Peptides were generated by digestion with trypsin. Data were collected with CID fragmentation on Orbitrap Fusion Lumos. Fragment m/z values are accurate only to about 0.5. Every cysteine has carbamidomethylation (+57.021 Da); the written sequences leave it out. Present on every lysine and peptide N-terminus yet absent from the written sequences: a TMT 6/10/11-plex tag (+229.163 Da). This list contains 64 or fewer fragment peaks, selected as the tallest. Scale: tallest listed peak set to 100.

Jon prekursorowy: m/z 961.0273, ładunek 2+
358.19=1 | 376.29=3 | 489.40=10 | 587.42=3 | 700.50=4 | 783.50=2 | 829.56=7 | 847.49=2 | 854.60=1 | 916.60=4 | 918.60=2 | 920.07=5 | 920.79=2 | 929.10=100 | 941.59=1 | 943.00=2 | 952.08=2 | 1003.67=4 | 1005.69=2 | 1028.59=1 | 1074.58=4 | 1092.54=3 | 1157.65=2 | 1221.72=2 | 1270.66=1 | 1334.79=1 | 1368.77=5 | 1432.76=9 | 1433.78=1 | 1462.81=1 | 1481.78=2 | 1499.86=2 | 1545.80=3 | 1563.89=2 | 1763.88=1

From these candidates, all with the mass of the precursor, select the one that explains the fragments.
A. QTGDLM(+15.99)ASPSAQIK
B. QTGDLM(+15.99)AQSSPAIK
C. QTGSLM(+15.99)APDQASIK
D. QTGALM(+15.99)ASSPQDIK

Best fit: D
Count of matched b and y ions: 7 for A, 7 for B, 7 for C and 19 for D.

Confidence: high, 99%
Explained peaks: 376.29 -> y1, 489.40 -> y2, 700.50 -> b5, 847.49 -> b6, 916.60 -> y6, 918.60 -> b7, 952.08 -> p-H2O 2+, 1003.67 -> y7, 1005.69 -> b8, 1092.54 -> b9, 1221.72 -> y9, 1334.79 -> y10, 1432.76 -> b12, 1433.78 -> b12 M+1, 1462.81 -> y12, 1545.80 -> b13, 1563.89 -> y13